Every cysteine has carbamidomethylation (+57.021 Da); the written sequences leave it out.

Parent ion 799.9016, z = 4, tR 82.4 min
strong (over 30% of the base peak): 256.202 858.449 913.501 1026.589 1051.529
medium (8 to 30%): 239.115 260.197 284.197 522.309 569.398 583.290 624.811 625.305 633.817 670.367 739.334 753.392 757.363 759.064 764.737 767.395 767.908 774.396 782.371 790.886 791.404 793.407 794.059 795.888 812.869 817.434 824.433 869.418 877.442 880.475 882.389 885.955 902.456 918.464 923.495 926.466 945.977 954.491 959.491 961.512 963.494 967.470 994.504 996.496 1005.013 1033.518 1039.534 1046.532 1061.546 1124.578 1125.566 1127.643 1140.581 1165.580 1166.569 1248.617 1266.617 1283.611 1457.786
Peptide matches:
* FDGNKQHFFNQNFLLTAQSTPNNTVWK (low, 60%)
Matched peaks: 858.45 y7 | 959.49 y8 | 1046.53 y9 | 739.33 b12^2+ | 812.87 b13^2+ | 869.42 b14^2+ | 967.47 b16-H2O^2+ | 1266.62 b22-H2O^2+

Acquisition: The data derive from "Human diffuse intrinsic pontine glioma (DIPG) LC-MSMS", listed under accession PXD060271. The origin of the sample is Homo sapiens. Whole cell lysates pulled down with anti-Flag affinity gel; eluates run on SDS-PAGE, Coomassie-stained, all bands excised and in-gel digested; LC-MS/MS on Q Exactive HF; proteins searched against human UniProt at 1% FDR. Proteins were proteolysed with trypsin. Spectra were recorded on Q Exactive HF using HCD fragmentation.